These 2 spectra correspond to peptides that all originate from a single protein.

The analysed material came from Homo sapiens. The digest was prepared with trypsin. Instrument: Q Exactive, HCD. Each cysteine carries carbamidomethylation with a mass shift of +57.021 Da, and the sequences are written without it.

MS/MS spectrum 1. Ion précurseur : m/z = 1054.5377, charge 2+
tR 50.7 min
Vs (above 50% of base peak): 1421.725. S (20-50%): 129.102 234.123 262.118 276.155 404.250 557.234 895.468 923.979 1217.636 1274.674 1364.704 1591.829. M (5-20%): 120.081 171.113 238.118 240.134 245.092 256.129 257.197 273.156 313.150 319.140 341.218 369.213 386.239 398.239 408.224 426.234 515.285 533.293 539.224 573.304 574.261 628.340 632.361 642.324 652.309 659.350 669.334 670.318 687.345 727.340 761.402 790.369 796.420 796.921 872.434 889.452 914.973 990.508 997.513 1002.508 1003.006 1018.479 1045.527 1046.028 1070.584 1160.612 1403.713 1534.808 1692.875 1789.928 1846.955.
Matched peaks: y13 (1421.73), y11 (1217.64), y18^2 (923.98), y2 (276.16), b6-17 (557.23), y3 (404.25), b2 (262.12), y17^2 (895.47), a2 (234.12), y12 (1364.70), y15 (1591.83), b7-17 (670.32), y4 (533.29), y8 (990.51), p-17^2 (1046.03), b3 (319.14), y5 (632.36), int(GPT) (256.13), y14 (1534.81), b7 (687.35), y10 (1160.61), y6 (761.40), y7 (889.45), int(PTGIG) (426.23), int(KK) (257.20), b7-18 (669.33), a7 (659.35), int(GPT-18) (238.12), imm F (120.08), int(GPTG) (313.15), y18-18^2 (914.97), y18 (1846.96), y17 (1789.93), y19^2 (997.51), y15^2+i (796.92), y7-17 (872.43), b8-17 (727.34), y13-18 (1403.71), int(GI) (171.11), y15^2 (796.42), p-18^2 (1045.53), y16 (1692.88), y4-18 (515.29), b2-17 (245.09), int(PTGI) (369.21), int(PTGIGF) (573.30), y3-18 (386.24), b6 (574.26)
Peptide call: NFGPTGIGFGGLTQQ[Deamidated]VEKKE
How sure: 98%

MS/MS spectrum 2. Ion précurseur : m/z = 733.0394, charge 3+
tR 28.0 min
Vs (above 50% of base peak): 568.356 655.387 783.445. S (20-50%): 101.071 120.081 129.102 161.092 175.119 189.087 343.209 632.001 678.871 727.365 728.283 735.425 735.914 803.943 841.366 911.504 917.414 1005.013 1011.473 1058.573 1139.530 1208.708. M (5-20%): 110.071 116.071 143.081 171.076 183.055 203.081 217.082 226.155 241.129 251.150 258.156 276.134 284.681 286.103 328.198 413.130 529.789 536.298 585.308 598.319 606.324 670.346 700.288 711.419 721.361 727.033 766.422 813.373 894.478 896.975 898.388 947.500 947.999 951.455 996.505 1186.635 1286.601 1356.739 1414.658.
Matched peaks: y5 (568.36), y6 (655.39), y7 (783.45), y12^2 (678.87), y3 (343.21), b11 (1139.53), y14^2 (803.94), imm F (120.08), y8 (911.50), p-17^3 (727.37), b2 (189.09), b10 (1011.47), y9 (1058.57), imm Q (101.07), y1 (175.12), y18^2 (1005.01), y17^3 (632.00), a2 (161.09), b7 (728.28), b8 (841.37), p-18^3 (727.03), imm H (110.07), b12 (1286.60), b2-18 (171.08), y16^2 (896.98), y9^2 (529.79), y17^2+i (948.00), y12 (1356.74), y6^2 (328.20), b3-18 (286.10), y18^3 (670.35), int(PK) (226.16), y7-17 (766.42), a7 (700.29), b9 (898.39), int(QF) (276.13), a8 (813.37), y10-17^2 (585.31), y17^2 (947.50), y8-17 (894.48), b13 (1414.66), y18-17^2 (996.51), y5^2 (284.68), y10 (1186.64), int(HL) (251.15), int(TD) (217.08)
Peptide call: STDTGEHLGLQFQQSPKPAR
How sure: 99%

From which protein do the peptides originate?
Cysteine and glycine-rich protein 3 (CSRP3, P50461).

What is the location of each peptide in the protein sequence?
STDTGEHLGLQFQQSPKPAR (81-100), NFGPTGIGFGGLTQQVEKKE (175-194).

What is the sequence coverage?
The peptides cover 40 of the 194 residues, i.e. 21%.